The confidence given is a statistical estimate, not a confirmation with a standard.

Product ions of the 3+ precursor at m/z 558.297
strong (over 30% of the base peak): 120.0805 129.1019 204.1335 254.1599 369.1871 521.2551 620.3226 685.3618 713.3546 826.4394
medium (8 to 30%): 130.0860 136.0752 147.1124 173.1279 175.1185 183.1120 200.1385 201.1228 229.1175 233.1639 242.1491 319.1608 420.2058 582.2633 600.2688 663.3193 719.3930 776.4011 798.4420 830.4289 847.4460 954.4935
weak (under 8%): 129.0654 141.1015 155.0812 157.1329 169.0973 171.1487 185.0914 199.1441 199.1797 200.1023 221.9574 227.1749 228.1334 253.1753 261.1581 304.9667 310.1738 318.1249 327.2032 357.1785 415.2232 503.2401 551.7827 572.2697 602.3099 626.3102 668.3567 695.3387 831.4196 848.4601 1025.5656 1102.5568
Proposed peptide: RPN[Deamidated]SGSLIQVVTTDGK - very strong
Formula: C70H121N21O26
Calculated mass: 1671.8792 Da
Explained intensity: 79%
Backbone bonds with an ion: 12 of 15
Order taken from the database: R1-P2, S4-S6
Fragment assignments: [(147.1124, "y1"), (204.1335, "y2"), (319.1608, "y3"), (420.2058, "y4"), (521.2551, "y5"), (620.3226, "y6"), (719.3930, "y7"), (847.4460, "y8"), (254.1599, "b2"), (369.1871, "b3"), (600.2688, "b6"), (713.3546, "b7"), (357.1785, "b7(2+)"), (826.4394, "b8"), (954.4935, "b9"), (129.1019, "y1-18"), (130.0860, "y1-17"), (503.2401, "y5-18"), (602.3099, "y6-18"), (830.4289, "y8-17"), (415.2232, "y8-18(2+)"), (582.2633, "b6-18"), (695.3387, "b7-18"), (685.3618, "a7"), (798.4420, "a8"), (171.1487, "int VV-28"), (173.1279, "int SL-28"), (183.1120, "int SL-18"), (199.1441, "int VV"), (199.1797, "int LI-28"), (200.1385, "int QV-28"), (201.1228, "int SL"), (227.1749, "int LI"), (228.1334, "int QV"), (242.1491, "int IQ"), (327.2032, "int QVV")]

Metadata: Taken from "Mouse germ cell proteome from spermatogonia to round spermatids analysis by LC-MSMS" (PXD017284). The biological material was derived from Mus musculus. Sample conditions: material: male germ cells; fraction: fraction 2. The sample was digested using trypsin. Fragment spectra were generated by HCD and measured on Q Exactive HF.